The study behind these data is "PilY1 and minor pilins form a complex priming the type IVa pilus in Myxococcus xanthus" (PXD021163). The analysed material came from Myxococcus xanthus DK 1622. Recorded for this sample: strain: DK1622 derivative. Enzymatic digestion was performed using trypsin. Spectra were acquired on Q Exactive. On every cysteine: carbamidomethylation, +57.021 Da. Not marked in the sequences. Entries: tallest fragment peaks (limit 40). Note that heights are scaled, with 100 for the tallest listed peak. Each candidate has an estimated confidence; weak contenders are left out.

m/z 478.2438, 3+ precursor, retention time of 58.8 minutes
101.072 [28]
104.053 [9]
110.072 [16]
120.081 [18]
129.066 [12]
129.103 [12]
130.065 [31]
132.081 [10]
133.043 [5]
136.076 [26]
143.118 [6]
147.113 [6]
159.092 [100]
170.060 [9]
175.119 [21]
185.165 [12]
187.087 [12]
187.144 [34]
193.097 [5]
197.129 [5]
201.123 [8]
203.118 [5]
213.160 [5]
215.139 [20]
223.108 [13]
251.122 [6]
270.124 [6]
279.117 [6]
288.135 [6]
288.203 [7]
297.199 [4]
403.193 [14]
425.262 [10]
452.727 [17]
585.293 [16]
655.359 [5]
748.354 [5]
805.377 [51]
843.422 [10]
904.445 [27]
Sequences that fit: {"GAWTLVGYCHLR": "99%"}
Chemical formula: C65H97N19O16S | Calculated mass: 1431.7081 Da | Mass error: +1.0 ppm | Matched intensity: 72% | Bond coverage: 8 of 11 | From protein: Uncharacterized protein (MXAN_1359, Q1DCK7)
Assigned peaks: 159.092 is Imm-W; 805.377 is y6; 187.144 is internal-TL-CO; 101.072 is a2; 904.445 is y7; 136.076 is Imm-Y; 175.119 is y1; 215.139 is internal-TL; 452.727 is y7 2+; 110.072 is Imm-H; 585.293 is y4; 403.193 is y6 2+; 185.165 is internal-LV-CO; 129.066 is b2; 425.262 is y3; 288.203 is y2; 270.124 is internal-WT-H2O; 288.135 is internal-WT; 748.354 is y5; 133.043 is Imm-C(cam); 213.160 is internal-LV; 197.129 is internal-TL-H2O